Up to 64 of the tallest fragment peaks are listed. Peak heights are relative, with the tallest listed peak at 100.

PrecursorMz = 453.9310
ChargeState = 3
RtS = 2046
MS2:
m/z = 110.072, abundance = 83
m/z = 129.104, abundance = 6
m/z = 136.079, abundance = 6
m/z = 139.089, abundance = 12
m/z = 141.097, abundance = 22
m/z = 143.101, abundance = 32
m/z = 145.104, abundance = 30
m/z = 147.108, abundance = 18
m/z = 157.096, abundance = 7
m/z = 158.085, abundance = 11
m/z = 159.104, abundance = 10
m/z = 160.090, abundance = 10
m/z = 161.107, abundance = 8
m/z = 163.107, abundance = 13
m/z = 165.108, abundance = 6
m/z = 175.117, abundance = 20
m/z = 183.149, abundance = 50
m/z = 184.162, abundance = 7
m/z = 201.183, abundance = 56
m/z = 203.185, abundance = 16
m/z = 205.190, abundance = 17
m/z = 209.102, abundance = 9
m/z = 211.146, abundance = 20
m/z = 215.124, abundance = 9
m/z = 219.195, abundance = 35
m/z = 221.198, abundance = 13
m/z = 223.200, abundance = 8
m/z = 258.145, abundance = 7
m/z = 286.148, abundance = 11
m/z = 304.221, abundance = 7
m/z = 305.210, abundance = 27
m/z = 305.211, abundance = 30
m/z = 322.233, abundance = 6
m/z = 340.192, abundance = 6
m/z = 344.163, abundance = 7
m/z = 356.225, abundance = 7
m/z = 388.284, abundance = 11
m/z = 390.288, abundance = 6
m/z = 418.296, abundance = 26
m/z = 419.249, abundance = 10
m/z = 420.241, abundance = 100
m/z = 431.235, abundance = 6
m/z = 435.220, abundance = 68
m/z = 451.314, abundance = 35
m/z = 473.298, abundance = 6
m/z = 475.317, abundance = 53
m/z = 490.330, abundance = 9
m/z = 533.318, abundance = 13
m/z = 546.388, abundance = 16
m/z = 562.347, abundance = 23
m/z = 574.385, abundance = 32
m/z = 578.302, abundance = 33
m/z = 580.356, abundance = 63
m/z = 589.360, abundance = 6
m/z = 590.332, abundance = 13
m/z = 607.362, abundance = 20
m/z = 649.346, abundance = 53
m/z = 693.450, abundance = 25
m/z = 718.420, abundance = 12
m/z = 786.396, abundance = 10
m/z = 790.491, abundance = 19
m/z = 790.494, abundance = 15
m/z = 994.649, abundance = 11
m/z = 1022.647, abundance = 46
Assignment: [iTRAQ8plex]-IGVHAFQQR
Certainty: almost certain, 99%
PTMs: an iTRAQ 8-plex tag on the N-terminus
Formula: C54[13C]7H98N19[15N]O15
Calculated mass: 1358.7726 Da
Precursor mass error: -1.0 ppm
Cleavages seen: 7 of 8
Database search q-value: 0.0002
Protein: Ubiquitin-like protein ISG15 (ISG15, P05161)
Taxon: Homo sapiens
Neutral mass: 1358.771 Da
Matched peaks:
- immonium H, 110.072
- y1, 175.117
- y2-NH3, 286.148
- whole tag, 305.211
- b4++, 356.225
- b1, 418.296
- y3, 431.235
- b2, 475.317
- a3, 546.388
- b3, 574.385
- y4, 578.302
- y5, 649.346
- y6, 786.396

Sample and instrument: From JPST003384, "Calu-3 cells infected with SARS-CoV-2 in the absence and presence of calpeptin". The biological source of the sample is Homo sapiens. Recorded for this sample: strain: Calu-3; material: cells. Proteolysis was carried out with trypsin. Instrument | TripleTOF 5600.